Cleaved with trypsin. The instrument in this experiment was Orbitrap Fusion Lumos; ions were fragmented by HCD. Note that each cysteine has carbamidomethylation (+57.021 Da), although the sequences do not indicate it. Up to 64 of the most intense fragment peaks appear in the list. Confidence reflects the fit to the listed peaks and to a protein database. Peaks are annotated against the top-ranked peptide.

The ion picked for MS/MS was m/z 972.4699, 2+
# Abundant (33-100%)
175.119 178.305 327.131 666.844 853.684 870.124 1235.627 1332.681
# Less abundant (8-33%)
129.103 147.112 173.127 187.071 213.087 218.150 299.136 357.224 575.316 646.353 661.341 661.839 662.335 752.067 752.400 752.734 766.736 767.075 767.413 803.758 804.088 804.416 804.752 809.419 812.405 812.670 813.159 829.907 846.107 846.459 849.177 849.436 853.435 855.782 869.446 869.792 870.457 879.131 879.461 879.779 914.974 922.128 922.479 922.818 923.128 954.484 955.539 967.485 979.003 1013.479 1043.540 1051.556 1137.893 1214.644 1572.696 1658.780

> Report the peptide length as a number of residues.
18 residues in total.

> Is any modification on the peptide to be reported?
No, nothing to report.

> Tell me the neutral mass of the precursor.
It comes to 1942.925 Da, via (m/z − 1.00728) × 2.

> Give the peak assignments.
y1-H2O (129.103) | y1 (147.112) | b2 (187.071) | int. PDN (327.131) | y5 (575.316) | y6 (646.353) | y12²⁺ (666.844) | y7 (809.419) | y15²⁺ (829.907) | y11 (1235.627) | y12 (1332.681)

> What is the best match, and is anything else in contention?
DAVPDNPPSEIYATAQQK [0.99]